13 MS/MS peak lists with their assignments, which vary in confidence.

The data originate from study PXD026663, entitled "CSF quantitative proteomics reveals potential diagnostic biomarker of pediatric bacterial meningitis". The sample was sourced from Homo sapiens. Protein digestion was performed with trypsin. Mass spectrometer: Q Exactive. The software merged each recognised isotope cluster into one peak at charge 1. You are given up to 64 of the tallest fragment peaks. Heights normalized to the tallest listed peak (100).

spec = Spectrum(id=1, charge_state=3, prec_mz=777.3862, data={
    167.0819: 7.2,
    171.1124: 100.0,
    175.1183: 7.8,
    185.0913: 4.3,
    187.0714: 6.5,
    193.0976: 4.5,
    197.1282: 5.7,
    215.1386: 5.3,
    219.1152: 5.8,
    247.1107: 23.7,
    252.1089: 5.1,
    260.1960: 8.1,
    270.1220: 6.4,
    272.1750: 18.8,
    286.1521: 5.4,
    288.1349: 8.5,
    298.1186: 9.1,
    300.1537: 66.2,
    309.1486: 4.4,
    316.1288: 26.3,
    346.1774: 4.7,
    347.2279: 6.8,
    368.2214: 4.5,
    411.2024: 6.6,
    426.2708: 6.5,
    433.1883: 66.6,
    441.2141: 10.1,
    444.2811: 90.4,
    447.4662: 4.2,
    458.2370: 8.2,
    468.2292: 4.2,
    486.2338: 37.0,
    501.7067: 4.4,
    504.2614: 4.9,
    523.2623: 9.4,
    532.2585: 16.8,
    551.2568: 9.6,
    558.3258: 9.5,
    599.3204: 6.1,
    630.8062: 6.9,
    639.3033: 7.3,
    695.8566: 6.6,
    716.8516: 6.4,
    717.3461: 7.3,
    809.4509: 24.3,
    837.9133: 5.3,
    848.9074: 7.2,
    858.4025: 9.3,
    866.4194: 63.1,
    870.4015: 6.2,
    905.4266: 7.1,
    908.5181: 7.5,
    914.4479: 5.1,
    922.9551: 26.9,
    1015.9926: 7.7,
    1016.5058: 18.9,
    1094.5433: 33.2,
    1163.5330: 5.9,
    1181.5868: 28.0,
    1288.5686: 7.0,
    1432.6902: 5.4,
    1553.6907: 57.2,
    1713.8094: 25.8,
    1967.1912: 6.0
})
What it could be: none found
Precursor neutral mass: 2329.137 Da

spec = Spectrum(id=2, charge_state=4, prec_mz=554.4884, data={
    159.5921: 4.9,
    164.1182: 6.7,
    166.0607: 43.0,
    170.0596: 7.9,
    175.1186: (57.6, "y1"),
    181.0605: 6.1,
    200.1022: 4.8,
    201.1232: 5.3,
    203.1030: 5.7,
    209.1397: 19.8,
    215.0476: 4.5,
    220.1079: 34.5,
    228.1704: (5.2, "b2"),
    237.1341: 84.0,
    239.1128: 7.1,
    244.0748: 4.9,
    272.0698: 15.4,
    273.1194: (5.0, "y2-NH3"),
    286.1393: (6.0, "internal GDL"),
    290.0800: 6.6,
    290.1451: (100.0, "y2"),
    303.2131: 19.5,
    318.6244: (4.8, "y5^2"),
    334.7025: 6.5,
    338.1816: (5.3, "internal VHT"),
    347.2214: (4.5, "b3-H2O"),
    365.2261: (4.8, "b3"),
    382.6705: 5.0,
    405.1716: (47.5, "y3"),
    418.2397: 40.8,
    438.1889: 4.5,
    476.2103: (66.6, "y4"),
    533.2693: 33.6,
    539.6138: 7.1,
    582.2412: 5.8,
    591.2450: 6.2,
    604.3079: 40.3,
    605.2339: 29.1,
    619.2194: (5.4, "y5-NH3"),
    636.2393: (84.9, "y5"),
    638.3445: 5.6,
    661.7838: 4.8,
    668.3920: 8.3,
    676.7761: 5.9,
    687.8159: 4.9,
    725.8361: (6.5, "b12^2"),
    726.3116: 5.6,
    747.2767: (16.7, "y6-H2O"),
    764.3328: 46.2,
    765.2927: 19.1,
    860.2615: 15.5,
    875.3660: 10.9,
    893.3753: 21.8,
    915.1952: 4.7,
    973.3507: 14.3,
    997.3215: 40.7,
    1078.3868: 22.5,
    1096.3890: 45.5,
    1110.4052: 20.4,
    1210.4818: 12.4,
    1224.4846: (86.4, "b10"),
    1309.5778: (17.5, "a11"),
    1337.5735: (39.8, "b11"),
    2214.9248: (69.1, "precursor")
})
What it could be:
1) KVHTEC(+57.02)C(+57.02)HGDLLEC(+57.02)ADDR 99%
Precursor neutral mass: 2213.924 Da | Termini: one end was not made by the enzyme

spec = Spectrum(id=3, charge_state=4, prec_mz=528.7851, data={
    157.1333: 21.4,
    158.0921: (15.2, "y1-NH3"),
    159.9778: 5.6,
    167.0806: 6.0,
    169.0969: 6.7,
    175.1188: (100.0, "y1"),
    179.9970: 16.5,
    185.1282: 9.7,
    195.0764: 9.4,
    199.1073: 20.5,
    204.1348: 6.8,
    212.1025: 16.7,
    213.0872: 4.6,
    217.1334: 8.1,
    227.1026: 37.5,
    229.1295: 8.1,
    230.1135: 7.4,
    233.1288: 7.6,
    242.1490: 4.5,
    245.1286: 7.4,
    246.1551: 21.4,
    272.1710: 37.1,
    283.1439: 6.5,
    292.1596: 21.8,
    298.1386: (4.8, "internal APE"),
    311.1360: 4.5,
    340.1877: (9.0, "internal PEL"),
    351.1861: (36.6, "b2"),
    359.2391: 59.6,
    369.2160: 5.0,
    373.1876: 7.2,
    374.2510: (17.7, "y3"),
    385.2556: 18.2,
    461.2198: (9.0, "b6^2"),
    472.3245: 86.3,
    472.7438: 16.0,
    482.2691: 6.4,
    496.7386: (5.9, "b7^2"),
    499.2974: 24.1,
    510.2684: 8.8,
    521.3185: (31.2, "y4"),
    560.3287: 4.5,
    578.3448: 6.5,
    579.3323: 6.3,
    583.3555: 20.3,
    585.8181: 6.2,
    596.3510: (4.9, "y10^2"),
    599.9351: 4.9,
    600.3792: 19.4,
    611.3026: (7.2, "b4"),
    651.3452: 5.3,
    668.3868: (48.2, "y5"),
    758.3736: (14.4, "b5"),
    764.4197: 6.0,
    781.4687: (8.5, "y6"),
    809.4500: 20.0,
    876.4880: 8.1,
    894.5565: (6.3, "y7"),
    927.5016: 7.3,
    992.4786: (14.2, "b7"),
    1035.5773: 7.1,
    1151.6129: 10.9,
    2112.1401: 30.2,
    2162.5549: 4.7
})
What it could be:
1) (+57.02)-RHPYFYAPELLFFAKR 45%
2) RH(+57.02)PYFYAPELLFFAKR 25%
Too few site-determining ions to place the modification firmly.
Precursor neutral mass: 2111.111 Da

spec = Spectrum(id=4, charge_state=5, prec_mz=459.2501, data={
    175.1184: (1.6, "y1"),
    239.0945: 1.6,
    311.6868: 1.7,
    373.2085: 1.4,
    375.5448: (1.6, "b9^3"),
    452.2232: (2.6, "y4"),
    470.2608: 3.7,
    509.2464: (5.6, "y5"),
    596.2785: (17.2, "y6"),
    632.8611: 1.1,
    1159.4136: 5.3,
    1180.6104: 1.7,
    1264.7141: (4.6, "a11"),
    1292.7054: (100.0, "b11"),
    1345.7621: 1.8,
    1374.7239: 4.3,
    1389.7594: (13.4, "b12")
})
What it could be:
1) (+57.02)-KREEAPSLRPAPPPISGGGYR 10%
2) K(+57.02)REEAPSLRPAPPPISGGGYR 10%
3) KRE(+57.02)EAPSLRPAPPPISGGGYR 5%
4) KREE(+57.02)APSLRPAPPPISGGGYR 5%
Too few site-determining ions to place the modification firmly.
Precursor neutral mass: 2291.214 Da

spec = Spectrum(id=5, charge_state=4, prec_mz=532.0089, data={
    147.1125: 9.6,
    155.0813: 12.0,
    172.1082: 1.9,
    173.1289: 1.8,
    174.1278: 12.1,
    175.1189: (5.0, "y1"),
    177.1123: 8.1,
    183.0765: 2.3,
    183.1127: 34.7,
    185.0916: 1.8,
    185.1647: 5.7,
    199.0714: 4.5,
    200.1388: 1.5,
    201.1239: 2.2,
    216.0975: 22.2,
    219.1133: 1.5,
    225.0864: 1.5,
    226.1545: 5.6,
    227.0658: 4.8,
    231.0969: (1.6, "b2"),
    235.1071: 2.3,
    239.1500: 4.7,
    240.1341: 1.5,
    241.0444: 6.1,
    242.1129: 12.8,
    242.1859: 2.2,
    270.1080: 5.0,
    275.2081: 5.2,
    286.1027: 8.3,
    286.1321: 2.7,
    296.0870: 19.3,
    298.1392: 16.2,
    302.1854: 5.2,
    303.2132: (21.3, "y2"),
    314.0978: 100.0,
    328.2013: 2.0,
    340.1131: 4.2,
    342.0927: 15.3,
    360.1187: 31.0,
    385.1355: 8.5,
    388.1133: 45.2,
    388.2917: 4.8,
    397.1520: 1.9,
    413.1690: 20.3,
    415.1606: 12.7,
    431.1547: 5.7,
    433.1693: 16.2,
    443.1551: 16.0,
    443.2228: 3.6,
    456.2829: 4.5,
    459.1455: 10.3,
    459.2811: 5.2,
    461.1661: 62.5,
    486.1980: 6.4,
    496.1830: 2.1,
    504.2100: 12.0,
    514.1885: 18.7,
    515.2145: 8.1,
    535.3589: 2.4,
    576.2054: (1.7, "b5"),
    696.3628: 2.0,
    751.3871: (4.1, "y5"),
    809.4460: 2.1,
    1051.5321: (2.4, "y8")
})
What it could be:
1) TENC(+57.02)AVLSGAAN(+0.98)GKWFDKR 40%
Precursor neutral mass: 2124.006 Da

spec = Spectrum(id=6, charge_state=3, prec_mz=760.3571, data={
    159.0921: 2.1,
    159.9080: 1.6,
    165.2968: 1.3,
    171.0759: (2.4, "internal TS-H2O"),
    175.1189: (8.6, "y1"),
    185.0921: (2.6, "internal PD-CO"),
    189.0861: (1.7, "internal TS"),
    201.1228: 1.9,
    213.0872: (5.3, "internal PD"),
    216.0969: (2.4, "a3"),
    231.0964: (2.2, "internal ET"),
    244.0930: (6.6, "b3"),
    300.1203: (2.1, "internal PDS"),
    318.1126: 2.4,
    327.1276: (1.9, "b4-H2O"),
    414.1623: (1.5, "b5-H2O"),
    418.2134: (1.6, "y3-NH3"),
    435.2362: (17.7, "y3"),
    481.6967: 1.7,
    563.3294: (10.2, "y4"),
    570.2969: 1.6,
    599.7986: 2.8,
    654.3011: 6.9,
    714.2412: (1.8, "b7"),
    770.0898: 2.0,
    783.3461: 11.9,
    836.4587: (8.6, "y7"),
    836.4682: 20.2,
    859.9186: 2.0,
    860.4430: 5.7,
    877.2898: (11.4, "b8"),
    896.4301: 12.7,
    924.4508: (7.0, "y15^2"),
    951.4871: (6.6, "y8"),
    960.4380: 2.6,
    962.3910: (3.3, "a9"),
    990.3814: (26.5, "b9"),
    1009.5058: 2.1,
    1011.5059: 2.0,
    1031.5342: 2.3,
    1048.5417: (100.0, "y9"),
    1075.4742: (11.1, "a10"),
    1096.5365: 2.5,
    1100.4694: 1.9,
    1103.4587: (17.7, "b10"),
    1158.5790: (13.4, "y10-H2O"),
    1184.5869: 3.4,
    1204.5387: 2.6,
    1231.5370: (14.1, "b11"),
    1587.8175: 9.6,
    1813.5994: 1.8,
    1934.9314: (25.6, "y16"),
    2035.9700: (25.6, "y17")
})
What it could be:
1) GGETSEMYLIQPDSSVKPYR with a sodium ion in place of a proton (+21.982 Da) (unlocalised) 90%
Precursor neutral mass: 2278.049 Da

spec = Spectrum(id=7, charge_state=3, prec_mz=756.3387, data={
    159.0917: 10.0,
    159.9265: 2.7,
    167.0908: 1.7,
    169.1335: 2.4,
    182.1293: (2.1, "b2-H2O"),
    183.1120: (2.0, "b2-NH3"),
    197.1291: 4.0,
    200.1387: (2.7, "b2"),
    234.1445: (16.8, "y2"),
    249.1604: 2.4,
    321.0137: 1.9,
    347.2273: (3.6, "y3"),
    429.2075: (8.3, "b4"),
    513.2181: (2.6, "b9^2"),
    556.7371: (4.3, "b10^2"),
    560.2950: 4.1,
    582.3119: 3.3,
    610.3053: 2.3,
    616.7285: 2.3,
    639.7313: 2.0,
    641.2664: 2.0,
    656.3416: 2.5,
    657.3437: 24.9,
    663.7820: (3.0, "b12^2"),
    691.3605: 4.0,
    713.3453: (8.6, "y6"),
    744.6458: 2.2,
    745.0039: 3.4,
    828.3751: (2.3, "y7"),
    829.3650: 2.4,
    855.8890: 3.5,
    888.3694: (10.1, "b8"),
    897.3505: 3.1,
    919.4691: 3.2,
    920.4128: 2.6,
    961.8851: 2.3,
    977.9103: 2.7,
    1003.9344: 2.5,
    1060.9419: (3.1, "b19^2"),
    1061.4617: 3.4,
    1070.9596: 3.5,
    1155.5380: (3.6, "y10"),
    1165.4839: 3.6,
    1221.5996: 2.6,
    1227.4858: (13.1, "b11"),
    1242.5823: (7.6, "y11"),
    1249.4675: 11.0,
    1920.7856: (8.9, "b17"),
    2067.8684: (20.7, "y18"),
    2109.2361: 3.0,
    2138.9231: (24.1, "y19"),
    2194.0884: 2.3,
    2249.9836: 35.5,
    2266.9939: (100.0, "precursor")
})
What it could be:
1) KANDESNEHSDVIDSQELSK with a sodium ion in place of a proton (+21.982 Da) (unlocalised) 90%
Precursor neutral mass: 2265.994 Da

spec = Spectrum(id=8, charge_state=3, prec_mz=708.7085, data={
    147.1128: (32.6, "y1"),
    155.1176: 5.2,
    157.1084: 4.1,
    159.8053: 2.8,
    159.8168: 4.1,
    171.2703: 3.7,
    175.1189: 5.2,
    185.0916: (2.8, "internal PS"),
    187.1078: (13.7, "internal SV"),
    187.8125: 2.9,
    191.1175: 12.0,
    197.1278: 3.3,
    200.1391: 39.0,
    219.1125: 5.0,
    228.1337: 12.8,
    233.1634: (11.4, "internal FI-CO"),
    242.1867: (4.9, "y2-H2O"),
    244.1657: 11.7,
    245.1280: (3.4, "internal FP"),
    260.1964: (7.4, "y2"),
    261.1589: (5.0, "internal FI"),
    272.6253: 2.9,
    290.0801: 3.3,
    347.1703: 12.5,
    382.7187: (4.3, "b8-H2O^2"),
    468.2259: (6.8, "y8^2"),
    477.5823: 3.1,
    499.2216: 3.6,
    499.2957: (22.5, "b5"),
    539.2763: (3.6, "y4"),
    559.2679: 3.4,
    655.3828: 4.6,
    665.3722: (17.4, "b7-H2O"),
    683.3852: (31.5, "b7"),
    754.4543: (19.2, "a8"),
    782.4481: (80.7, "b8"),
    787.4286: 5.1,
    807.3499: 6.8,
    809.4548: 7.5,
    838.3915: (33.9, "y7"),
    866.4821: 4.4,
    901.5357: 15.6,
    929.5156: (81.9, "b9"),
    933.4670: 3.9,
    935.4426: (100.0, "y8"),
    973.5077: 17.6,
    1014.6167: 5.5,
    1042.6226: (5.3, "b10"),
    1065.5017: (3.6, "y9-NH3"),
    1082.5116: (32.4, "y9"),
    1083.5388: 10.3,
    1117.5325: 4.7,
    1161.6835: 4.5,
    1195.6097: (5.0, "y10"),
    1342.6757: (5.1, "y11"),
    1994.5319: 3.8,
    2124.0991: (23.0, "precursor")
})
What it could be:
1) RTVAAPSVFIFPPSDEQLK plus a sodium ion in place of a proton (+21.982 Da), site not determined 90%
Precursor neutral mass: 2123.104 Da

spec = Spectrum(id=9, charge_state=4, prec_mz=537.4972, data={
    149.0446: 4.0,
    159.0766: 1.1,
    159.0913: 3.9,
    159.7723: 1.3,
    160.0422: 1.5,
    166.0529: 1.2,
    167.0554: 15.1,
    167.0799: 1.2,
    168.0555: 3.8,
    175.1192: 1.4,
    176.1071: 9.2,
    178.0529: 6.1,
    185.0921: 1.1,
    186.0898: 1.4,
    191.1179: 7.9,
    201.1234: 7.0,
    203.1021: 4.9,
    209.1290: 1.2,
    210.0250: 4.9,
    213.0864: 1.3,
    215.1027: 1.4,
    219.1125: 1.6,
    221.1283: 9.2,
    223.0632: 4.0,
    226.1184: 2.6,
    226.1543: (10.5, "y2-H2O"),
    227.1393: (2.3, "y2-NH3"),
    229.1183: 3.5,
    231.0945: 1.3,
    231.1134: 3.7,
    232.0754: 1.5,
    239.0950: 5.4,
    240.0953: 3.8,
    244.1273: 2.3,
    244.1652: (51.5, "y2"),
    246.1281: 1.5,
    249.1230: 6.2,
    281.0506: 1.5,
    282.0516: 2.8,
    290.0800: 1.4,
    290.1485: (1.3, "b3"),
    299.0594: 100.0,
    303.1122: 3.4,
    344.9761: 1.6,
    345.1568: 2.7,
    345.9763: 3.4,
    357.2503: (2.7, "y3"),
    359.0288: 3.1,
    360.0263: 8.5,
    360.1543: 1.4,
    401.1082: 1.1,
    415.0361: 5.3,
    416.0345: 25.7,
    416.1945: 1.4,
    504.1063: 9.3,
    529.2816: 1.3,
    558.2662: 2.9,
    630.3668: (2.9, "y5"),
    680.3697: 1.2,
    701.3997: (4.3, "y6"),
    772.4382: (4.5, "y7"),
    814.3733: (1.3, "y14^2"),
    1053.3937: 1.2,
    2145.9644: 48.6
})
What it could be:
1) AAFTEC(+57.02)C(+57.02)QAADKAAC(+57.02)LLPK, carrying a sodium ion in place of a proton (+21.982 Da) at an undetermined site 40%
Precursor neutral mass: 2145.960 Da

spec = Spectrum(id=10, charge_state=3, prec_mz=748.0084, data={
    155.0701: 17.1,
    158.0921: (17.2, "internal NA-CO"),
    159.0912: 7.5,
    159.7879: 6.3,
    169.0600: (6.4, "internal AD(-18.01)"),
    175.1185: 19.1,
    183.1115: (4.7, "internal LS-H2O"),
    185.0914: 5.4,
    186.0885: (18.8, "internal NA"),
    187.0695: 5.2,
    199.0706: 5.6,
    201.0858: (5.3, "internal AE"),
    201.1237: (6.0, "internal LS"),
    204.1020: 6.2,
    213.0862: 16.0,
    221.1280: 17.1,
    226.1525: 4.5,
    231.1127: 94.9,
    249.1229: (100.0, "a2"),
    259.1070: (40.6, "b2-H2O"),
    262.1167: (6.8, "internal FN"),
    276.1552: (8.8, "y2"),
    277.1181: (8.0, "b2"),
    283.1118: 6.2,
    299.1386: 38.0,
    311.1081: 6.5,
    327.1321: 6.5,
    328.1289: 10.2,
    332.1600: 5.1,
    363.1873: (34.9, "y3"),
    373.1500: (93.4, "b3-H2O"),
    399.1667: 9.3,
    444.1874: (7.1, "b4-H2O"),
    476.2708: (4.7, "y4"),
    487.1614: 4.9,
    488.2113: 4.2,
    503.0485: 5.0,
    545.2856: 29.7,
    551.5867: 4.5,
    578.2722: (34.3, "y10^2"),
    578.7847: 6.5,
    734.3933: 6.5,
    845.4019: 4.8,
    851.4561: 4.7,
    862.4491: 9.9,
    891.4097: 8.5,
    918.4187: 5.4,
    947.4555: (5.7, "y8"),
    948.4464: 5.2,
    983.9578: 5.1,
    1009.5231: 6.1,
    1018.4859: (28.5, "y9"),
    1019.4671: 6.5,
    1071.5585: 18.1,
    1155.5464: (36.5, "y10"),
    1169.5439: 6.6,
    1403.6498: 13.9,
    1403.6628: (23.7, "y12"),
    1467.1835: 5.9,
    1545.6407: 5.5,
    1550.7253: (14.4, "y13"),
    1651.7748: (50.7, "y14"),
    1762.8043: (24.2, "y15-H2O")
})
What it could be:
1) EFNAETFTFHAD(-18.01)IC(+57.02)TLSEK 65%
2) EFNAETFTFHADIC(+57.02)T(-18.01)LSEK 20%
Too few site-determining ions to place the modification firmly.
Precursor neutral mass: 2241.003 Da

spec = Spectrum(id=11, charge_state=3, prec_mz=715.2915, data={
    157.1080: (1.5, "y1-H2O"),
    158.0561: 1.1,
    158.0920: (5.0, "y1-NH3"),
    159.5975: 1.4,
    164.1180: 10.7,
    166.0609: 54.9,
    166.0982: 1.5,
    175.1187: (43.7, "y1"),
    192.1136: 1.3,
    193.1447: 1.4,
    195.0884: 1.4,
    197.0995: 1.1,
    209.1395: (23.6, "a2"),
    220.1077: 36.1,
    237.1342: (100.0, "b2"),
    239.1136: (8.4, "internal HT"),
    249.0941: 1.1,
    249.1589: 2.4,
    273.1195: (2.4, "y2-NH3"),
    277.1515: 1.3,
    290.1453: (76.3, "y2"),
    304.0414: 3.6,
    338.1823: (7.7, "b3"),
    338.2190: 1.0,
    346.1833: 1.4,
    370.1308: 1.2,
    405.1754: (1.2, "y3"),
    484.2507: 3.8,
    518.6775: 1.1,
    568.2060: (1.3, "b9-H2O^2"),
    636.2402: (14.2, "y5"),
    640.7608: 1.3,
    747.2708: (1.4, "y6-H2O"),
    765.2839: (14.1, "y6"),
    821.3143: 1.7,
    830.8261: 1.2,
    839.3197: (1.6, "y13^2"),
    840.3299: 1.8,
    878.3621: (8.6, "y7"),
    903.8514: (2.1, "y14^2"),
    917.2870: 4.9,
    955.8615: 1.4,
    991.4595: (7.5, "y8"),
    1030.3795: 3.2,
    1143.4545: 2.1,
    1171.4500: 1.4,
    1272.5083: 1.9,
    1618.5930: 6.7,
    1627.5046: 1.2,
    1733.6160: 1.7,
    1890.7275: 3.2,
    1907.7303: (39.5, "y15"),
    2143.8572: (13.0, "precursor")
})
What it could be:
1) VHTEC(+57.02)C(+57.02)H(+57.02)GDLLEC(+57.02)ADDR 55%
2) VHTEC(+57.02)C(+57.02)HGD(+57.02)LLEC(+57.02)ADDR 15%
Too few site-determining ions to place the modification firmly.
Precursor neutral mass: 2142.853 Da

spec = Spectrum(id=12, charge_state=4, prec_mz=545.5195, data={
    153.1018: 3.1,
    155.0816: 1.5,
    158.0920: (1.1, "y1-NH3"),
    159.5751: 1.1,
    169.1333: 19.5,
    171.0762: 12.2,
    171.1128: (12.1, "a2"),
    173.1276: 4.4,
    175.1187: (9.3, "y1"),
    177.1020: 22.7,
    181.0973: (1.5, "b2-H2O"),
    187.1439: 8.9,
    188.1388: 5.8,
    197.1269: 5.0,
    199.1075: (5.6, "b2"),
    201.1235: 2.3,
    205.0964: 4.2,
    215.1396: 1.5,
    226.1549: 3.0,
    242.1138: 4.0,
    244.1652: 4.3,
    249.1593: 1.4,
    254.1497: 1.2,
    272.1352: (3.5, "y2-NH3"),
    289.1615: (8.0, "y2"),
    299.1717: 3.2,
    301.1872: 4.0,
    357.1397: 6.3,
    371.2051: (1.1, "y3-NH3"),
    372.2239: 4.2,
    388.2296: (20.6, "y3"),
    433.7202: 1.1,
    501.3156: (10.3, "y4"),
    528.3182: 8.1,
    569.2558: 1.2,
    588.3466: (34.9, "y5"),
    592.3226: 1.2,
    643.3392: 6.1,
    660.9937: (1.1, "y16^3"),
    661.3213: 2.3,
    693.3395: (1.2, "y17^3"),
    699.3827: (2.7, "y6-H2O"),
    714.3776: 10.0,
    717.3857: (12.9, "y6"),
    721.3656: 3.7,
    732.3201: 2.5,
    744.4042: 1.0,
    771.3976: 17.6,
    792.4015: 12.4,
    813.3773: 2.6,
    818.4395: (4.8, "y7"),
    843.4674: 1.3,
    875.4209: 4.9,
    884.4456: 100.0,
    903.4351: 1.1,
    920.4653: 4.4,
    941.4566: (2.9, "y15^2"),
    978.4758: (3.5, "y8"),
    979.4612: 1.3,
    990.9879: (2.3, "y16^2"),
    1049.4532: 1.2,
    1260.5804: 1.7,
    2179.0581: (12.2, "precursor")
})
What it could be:
1) TPVSDRVTK(+57.02)C(+57.02)C(+57.02)TESLVNR 50%
2) TPVSD(+57.02)RVTKC(+57.02)C(+57.02)TESLVNR 20%
Too few site-determining ions to place the modification firmly.
Precursor neutral mass: 2178.049 Da

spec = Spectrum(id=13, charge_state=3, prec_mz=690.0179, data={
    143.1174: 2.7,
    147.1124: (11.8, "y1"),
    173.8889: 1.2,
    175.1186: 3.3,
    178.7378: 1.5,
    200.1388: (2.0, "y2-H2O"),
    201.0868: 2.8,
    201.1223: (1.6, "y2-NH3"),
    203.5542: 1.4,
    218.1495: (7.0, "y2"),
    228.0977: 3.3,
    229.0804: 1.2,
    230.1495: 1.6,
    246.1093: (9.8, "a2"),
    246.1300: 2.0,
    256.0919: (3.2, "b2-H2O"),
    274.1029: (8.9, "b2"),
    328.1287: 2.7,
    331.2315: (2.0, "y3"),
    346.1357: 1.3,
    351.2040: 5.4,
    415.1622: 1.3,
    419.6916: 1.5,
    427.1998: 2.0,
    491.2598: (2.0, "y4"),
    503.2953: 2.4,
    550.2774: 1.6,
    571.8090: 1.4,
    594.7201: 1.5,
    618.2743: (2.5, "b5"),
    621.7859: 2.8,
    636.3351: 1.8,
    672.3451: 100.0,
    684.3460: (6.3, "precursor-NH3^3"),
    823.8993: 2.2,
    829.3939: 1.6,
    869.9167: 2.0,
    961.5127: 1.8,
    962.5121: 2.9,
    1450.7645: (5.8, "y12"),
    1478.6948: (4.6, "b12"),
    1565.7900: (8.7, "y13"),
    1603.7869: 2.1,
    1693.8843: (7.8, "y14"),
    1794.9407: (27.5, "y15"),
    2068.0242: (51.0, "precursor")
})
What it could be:
1) (+57.02)-SETKDLLFRDDTVC(+57.02)LAK 70%
2) SE(+57.02)TKDLLFRDDTVC(+57.02)LAK 5%
Too few site-determining ions to place the modification firmly.
Precursor neutral mass: 2067.032 Da